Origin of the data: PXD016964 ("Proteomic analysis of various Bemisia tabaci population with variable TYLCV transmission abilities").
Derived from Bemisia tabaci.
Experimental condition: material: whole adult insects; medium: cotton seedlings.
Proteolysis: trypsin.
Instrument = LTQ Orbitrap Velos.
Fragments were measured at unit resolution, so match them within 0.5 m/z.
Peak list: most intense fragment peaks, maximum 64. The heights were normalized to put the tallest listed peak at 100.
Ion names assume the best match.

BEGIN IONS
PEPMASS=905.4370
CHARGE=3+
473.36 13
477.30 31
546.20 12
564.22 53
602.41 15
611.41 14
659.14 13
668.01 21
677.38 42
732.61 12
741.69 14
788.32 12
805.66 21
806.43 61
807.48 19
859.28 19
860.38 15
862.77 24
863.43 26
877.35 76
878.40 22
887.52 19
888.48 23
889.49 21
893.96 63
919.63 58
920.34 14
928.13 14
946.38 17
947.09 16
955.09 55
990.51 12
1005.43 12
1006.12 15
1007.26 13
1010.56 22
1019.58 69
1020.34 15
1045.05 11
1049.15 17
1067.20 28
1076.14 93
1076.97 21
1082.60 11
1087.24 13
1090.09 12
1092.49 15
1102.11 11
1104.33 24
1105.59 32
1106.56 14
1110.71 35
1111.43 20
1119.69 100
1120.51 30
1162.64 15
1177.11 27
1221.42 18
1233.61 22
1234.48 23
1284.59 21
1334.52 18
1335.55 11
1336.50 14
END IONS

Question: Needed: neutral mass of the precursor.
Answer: 2713.289 Da, where the mass equals 3 times (m/z − 1.00728).

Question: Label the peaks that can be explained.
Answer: 477.30 (y4), 546.20 (y5-H2O), 564.22 (y5), 611.41 (b11^2), 668.01 (b12^2), 677.38 (y6), 732.61 (b13-H2O^2), 741.69 (b13^2), 806.43 (y7), 807.48 (y7 M+1), 877.35 (y8), 878.40 (y8 M+1), 919.63 (b16^2), 928.13 (y16^2), 955.09 (b17^2), 990.51 (y9), 1019.58 (b18^2), 1067.20 (b19-H2O^2), 1076.14 (b19^2), 1110.71 (b20-H2O^2), 1119.69 (b20^2), 1177.11 (b21^2), 1233.61 (y11), 1234.48 (b22^2), 1284.59 (b23^2), 1334.52 (b12), 1335.55 (b12 M+1)

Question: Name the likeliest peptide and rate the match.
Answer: LGTSDRTEFDVLFENLAELSDNTK - strong, 90%

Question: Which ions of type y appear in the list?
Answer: y4, y5, y6, y7, y8, y9, y11 and y16.

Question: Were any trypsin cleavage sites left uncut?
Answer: After R6; 1 in total.

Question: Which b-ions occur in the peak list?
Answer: b11, b12, b13, b16, b17, b18, b19, b20, b21, b22 and b23.